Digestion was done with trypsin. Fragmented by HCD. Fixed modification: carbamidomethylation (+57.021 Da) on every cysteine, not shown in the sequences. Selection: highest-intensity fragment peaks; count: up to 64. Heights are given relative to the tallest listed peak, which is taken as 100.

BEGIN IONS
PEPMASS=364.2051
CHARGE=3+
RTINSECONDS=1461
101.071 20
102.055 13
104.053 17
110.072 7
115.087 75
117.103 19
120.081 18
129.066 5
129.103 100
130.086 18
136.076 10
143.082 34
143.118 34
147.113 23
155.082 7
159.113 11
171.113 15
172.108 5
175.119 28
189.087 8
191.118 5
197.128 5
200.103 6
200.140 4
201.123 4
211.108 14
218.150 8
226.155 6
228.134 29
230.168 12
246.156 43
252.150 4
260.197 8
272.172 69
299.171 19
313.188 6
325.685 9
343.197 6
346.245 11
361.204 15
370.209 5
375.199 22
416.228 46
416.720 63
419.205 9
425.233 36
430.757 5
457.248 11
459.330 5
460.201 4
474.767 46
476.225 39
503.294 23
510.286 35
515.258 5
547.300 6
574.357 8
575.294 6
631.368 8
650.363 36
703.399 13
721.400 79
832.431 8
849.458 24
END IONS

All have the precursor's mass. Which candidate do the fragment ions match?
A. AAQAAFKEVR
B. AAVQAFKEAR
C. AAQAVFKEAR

It is B, AAVQAFKEAR. Series b and y, matched ions: 4 for A, 15 for B and 10 for C.

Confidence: 0.99
Matched peaks: imm. Q = 101.071, imm. E = 102.055, a2 = 115.087, imm. F = 120.081, b2 = 143.082, int. AV-CO = 143.118, int. AV = 171.113, int. QA-CO = 172.108, y1 = 175.119, int. QA = 200.103, int. VQ-CO = 200.140, int. VQ = 228.134, y2 = 246.156, y4(2+) = 252.150, int. AVQ = 299.171, y5(2+) = 325.685, y6(2+) = 361.204, b4 = 370.209, y3 = 375.199, y7-H2O(2+) = 416.228, y7-NH3(2+) = 416.720, y7(2+) = 425.233, y8(2+) = 474.767, y4 = 503.294, y9(2+) = 510.286, y5 = 650.363, y6 = 721.400, y7-NH3 = 832.431, y7 = 849.458